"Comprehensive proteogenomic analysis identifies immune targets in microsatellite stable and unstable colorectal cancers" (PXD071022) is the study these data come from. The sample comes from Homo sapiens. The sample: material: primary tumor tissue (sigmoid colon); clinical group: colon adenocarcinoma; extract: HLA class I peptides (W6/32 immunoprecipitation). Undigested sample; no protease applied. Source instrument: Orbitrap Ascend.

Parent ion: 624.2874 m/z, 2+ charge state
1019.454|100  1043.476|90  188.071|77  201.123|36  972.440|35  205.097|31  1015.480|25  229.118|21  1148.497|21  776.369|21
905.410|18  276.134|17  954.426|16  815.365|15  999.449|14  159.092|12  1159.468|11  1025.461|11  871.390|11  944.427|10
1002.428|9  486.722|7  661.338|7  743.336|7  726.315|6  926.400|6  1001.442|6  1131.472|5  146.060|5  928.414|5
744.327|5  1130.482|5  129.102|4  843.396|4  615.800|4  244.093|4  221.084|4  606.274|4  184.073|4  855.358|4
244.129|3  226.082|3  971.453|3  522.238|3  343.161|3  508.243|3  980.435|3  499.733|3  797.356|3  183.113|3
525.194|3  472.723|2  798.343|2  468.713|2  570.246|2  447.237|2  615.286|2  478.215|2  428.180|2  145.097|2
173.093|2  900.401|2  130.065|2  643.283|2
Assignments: y1 +W at 205.097; y2 +A at 276.134; y5 +RQT at 661.338; y6 +D at 776.369; y7 +E at 905.410; y8 +N at 1019.454; y9 +E at 1148.497; b2 +VE at 229.118; b3 +N at 343.161; b6 +EDR at 743.336; b7 +Q at 871.390; b8 +T at 972.440; b8 2+ at 486.722; b9 +A at 1043.476; b9 2+ at 522.238; y8-H2O at 1001.442; y8-NH3 at 1002.428; y9-H2O at 1130.482; y9-NH3 at 1131.472; b8-H2O at 954.426; b9-H2O at 1025.461; a2 at 201.123; a7 at 843.396; a9 at 1015.480; p-H2O 2+ at 615.286; TA-CO internal at 145.097; TA internal at 173.093; EN-H2O internal at 226.082; EN internal at 244.093; imm. W at 159.092
First choice: VENEDRQTAW
Est. probability: 99%
Mods: none
Molecular formula: C52H78N16O20
Theoretical neutral mass: 1246.5578 Da
Precursor mass error: +1.9 ppm
Backbone bonds with an ion: 9 of 9
Protein match: NADPH oxidase organizer 1 (NOXO1, Q8NFA2)
Position in protein: 205-214
Taxon: Homo sapiens
Observed mass: 1246.560 Da
Order not shown by the fragments: none